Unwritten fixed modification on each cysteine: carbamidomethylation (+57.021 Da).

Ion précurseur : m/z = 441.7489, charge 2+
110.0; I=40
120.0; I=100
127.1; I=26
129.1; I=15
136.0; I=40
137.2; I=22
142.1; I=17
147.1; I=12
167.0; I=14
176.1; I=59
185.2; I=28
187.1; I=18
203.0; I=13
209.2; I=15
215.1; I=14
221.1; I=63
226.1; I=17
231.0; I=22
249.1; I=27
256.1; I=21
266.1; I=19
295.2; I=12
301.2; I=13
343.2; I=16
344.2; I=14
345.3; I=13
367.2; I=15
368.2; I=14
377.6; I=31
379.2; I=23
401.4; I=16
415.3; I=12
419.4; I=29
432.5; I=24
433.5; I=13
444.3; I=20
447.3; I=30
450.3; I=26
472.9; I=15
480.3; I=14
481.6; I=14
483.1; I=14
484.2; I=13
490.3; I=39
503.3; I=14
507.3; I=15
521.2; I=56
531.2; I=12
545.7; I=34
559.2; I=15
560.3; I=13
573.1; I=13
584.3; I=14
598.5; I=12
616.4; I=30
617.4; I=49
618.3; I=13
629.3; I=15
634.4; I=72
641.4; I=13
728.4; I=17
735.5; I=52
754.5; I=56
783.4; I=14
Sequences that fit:
#1 FTLAGHTK[Label:13C(6)15N(2)] (0.99)
Modifications: a heavy SILAC label on K8 | Calculated monoisotopic mass: 881.4851 Da | Mass error: -2.0 ppm | Explained intensity: 29% | Backbone bonds with an ion: 7 of 7 | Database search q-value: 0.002 | Protein: WD repeat-containing protein 5 (WDR5, P61964) | Position in protein: 39-46
Annotation: 256.1 y2, 450.3 y4, 521.2 y5, 634.4 y6, 735.5 y7, 249.1 b2, 490.3 b5, 728.4 b7, 231.0 b2-H2O, 415.3 b4-H2O, 221.1 a2, 110.0 imm. H

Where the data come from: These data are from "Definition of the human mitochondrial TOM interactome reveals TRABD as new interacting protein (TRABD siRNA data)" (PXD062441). Sample: Homo sapiens. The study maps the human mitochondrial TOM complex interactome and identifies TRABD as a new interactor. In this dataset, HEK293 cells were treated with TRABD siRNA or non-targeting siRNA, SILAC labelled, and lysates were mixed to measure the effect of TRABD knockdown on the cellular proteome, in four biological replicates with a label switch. Experimental condition: strain: HEK293 Flp-In T-REx; material: whole cell lysate; medium: SILAC DMEM high glucose with 10% dialyzed FBS; time: 72 h after siRNA transfection; silac mix: TRABD siRNA versus non-targeting siRNA. Digested with trypsin. Fragmentation by HCD; spectra measured on Orbitrap Ascend. Fragment m/z values are accurate only to about 0.5.